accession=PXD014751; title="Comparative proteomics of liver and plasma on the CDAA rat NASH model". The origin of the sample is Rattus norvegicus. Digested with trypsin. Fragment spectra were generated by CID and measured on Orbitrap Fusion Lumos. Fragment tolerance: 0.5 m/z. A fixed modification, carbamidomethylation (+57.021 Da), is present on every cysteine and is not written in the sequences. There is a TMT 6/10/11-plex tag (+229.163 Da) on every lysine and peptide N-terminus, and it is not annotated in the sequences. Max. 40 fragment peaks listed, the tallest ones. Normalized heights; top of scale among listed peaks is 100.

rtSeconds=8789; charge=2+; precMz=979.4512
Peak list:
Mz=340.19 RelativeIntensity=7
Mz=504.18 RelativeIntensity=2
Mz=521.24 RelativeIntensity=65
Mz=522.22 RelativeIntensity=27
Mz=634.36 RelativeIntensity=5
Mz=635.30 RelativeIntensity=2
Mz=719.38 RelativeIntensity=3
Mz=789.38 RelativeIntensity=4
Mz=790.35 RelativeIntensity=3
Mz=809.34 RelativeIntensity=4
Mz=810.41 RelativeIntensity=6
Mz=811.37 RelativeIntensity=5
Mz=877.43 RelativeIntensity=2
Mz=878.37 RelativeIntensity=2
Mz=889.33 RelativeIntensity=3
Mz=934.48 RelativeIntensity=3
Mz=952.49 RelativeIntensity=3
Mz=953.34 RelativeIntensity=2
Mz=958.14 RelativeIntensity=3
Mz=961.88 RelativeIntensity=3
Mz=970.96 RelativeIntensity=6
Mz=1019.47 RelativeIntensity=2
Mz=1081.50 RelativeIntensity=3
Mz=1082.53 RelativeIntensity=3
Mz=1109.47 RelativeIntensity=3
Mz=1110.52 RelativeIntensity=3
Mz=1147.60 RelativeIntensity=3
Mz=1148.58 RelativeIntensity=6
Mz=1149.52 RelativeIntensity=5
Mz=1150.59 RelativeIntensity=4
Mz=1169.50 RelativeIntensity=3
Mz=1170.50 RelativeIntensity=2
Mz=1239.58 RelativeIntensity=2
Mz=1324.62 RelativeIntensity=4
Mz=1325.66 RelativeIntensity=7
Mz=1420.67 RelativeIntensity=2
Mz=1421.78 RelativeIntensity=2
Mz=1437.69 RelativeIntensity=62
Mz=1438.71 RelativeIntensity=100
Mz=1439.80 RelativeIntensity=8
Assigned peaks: 521.24 (y5) | 634.36 (y6) | 877.43 (y8) | 1169.50 (y10) | 789.38 (b6) | 952.49 (b7) | 1081.50 (b8) | 1324.62 (b10) | 1437.69 (b11) | 504.18 (y5-NH3) | 934.48 (b7-H2O) | 1420.67 (b11-NH3) | 522.22 (y5 isotope) | 635.30 (y6 isotope) | 953.34 (b7 isotope) | 1082.53 (b8 isotope) | 1170.50 (y10 isotope)
Interpretation: SGNSDVYENEIPGGQY, probability 90%
Modifications: only the fixed ones
Molecular formula: C81[13C]4H125N20[15N]O32
Monoisotopic mass: 1956.8904 Da
Backbone bonds with an ion: 5 of 15
Protein match: Pyruvate carboxylase, mitochondrial (Pc, P52873)
Residues: 856-871
Peptide ends: one end was not made by the enzyme
Order not fixed by the main ion series: S1-V6, N9-E10, P12-Y16